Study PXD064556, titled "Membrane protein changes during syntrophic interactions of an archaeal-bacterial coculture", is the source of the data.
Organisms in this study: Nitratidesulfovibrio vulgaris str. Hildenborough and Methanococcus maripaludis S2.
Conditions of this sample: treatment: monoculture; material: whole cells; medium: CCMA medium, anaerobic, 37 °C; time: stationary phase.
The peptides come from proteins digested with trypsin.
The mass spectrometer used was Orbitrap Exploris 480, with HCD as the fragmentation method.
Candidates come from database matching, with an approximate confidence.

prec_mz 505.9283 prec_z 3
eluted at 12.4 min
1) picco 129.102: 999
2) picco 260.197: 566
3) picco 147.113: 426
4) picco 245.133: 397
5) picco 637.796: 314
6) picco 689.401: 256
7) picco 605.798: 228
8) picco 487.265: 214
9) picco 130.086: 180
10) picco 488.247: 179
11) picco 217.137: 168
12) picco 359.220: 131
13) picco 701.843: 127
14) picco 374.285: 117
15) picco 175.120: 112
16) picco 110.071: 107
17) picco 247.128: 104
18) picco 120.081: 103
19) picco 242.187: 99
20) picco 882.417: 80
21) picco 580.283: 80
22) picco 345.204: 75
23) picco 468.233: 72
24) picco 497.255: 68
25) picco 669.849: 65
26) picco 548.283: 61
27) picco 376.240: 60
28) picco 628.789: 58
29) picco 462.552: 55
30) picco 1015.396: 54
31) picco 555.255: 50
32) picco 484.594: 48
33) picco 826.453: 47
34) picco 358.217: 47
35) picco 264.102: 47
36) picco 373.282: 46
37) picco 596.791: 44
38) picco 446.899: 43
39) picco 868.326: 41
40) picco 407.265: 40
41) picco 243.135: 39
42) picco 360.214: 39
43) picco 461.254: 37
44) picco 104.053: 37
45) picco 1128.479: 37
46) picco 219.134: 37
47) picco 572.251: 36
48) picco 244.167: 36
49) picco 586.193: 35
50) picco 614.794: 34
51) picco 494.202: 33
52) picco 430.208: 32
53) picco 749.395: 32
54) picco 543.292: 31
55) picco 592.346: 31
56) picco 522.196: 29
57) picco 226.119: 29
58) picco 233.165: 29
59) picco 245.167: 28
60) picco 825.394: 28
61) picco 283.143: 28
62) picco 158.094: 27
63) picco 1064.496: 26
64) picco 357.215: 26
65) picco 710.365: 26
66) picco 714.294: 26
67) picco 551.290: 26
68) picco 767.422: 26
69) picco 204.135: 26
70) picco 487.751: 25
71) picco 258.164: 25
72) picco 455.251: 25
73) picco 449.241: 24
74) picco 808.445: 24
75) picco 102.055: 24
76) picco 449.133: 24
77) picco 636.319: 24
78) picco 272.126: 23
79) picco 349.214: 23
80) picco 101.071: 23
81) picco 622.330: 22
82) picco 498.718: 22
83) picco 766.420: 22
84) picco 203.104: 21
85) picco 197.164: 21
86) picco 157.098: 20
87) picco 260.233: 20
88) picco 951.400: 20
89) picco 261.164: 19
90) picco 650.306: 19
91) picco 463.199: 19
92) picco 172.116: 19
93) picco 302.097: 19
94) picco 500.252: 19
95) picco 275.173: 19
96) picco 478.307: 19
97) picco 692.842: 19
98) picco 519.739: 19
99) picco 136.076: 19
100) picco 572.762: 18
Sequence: LKDGEM(ox)HPNAFIK
Chance of being right: 0.99
Competing matches: nothing close
Modified residues: oxidation on M6
Calculated mass: 1514.7551 Da
Error: +5.2 ppm
Intensity explained: 57%
Bond coverage: 10 of 12
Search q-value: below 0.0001
Protein's organism: Methanococcus maripaludis
Measured neutral mass: 1514.763 Da
What each peak is:
* 129.102 = y1-H2O
* 260.197 = y2
* 147.113 = y1
* 637.796 = y11^2
* 689.401 = y6
* 605.798 = y11-CH4SO^2
* 130.086 = y1-NH3
* 701.843 = y12^2
* 110.071 = imm(H)
* 120.081 = imm(F)
* 242.187 = b2
* 580.283 = y10^2
* 345.204 = y6^2
* 468.233 = y12^3
* 669.849 = y12-CH4SO^2
* 548.283 = y10-CH4SO^2
* 628.789 = b11^2
* 555.255 = b10^2
* 484.594 = precursor-CH4SO^3
* 826.453 = y7
* 407.265 = y3
* 104.053 = imm(M)
* 430.208 = internal PNAF
* 543.292 = internal PNAFI
* 592.346 = y5
* 283.143 = internal PNA
* 357.215 = b3
* 204.135 = y3^2
* 102.055 = imm(E)
* 449.133 = internal DGEM(ox)
* 302.097 = internal DGE
* 500.252 = precursor-NH3^3
* 478.307 = y4
* 692.842 = y12-H2O^2
* 519.739 = b9^2